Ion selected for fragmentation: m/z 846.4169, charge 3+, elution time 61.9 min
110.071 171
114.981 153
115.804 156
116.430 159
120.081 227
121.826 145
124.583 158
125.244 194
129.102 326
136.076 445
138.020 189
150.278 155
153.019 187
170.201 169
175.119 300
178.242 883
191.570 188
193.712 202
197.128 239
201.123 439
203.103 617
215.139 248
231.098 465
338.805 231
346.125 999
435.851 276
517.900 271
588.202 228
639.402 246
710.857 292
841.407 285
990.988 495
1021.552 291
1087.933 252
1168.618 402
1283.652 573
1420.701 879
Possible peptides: {"TEDIVGPYELHDFFLYYFLR": "90%"}
Precursor error: -1.0 ppm
Explained intensity: 47%
Backbone bonds with an ion: 7 of 19
Stretches of unproven order: T1-E2, I4-L10, F14-L19
Peak labels:
110.071	imm. H
120.081	imm. F
136.076	imm. Y
175.119	y(1)
203.103	a(2)
231.098	b(2)
346.125	b(3)
710.857	y(10)^2
1021.552	y(7)
1168.618	y(8)
1283.652	y(9)
1420.701	y(10)

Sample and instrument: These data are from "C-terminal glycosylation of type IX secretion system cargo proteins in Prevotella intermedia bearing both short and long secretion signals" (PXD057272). The material is from Prevotella intermedia ATCC 25611 = DSM 20706. Conditions of this sample: strain: ATCC 25611; medium: brain-heart infusion and tryptic soy broth with hemin, vitamin K and cysteine; time: 24 h growth. Enzyme used for proteolysis: trypsin. Data were collected on Orbitrap Fusion Lumos.